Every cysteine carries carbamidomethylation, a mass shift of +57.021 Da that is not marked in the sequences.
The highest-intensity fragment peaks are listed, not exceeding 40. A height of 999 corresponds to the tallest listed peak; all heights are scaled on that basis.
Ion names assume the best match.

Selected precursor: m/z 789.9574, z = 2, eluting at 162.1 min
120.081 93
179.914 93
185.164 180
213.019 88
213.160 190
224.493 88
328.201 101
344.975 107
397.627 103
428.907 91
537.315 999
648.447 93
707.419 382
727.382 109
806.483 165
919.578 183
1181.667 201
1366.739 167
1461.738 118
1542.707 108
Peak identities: 537.315: y5 | 707.419: y7 | 806.483: y8 | 919.578: y9 | 1181.667: y11 | 1366.739: y13 | 213.160: b2 | 185.164: a2 | 120.081: imm(F)
Best candidate: VLGQFDLVGIPPAPR - 90%
Modified residues: none
Elemental formula: C74H119N19O19
Share of listed intensity explained: 70%
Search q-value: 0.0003
Order not fixed by the main ion series: V1-L2, G3-Q4, F5-D6, G9-I10, P11-R15

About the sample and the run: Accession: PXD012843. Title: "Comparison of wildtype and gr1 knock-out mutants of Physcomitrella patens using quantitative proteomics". The sample was sourced from Physcomitrium patens. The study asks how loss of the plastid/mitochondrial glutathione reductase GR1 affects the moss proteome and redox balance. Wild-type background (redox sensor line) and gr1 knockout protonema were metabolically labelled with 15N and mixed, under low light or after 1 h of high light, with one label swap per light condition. Sample details: material: protonema; treatment: high light; time: 1 h; mixed genotypes: wild type background (plastid roGFP2 sensor line) and gr1 knockout. Peptides were generated by digestion with trypsin. How were the spectra acquired? On Q Exactive, using HCD.